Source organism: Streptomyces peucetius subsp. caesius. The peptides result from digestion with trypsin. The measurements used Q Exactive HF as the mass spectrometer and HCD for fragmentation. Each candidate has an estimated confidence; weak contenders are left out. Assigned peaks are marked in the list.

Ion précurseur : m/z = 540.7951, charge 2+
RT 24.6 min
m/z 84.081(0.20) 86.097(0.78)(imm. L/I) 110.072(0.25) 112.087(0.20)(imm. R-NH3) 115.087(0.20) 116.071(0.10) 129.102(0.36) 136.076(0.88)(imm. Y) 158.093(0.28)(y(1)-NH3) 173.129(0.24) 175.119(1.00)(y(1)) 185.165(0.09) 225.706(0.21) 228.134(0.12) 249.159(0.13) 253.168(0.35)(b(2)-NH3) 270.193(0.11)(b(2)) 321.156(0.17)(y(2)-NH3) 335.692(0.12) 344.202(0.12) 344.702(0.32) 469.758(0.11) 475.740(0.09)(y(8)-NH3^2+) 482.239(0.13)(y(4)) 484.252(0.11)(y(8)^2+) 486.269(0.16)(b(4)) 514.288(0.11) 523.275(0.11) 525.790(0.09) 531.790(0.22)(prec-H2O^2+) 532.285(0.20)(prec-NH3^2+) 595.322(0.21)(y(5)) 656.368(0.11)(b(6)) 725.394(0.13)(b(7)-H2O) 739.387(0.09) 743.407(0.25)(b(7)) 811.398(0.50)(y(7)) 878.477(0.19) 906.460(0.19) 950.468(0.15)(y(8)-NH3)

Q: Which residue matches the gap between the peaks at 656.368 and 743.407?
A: The step is 87.039; serine (S) has residue mass 87.032 and matches it.

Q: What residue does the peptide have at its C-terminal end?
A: R = arginine.

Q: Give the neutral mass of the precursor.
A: In daltons, 1079.576, from (m/z − 1.00728) × 2.

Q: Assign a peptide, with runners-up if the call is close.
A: LRSELGSYR
Certainty: confident